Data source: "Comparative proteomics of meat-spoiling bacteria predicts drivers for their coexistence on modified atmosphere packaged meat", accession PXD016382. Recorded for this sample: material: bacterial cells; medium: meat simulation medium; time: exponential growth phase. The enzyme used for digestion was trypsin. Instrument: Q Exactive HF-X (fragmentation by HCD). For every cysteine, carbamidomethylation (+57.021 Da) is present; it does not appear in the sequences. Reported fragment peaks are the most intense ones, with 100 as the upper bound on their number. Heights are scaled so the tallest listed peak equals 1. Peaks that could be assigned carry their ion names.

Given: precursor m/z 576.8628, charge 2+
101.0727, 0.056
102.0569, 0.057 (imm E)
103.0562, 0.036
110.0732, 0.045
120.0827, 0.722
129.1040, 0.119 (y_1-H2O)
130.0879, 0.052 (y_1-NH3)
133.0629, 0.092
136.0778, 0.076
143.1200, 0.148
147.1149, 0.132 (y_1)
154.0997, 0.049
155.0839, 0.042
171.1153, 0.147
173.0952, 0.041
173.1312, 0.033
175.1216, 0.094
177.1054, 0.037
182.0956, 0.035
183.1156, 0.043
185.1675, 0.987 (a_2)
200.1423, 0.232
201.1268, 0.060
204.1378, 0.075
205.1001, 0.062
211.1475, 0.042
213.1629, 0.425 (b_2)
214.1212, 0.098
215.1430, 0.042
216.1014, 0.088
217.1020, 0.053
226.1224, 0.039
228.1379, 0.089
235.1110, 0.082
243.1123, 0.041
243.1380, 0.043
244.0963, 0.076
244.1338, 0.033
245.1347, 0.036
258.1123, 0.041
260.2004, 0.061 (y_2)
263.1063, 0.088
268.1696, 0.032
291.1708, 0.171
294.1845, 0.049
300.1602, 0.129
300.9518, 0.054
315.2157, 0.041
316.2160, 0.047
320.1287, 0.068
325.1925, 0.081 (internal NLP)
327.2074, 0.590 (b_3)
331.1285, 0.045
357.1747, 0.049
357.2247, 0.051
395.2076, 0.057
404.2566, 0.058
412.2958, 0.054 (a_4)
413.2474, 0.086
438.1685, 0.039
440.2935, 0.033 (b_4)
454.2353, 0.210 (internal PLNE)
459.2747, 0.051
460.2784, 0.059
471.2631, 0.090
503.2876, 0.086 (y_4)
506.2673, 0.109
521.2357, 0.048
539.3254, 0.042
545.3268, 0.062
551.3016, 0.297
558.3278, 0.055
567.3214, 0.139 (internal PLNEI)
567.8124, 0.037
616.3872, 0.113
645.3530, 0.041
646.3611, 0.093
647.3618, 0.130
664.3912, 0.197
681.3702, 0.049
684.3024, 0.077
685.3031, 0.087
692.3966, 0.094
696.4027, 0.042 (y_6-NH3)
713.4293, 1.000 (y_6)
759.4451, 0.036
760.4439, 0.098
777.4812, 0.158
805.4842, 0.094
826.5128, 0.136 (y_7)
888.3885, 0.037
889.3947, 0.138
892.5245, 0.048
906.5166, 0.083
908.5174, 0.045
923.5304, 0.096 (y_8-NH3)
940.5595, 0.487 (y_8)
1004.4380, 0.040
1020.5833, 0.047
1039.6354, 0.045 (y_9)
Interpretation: LVNLPLNEIK
Assignment confidence: 0.99
Runners-up: n/a
Mods: none; Calculated monoisotopic mass: 1151.6914 Da; Error: +17.0 ppm; Bond coverage: 7 of 9; Organism: Brochothrix thermosphacta; Residues whose order the peaks leave open: P5-L6, N7-E8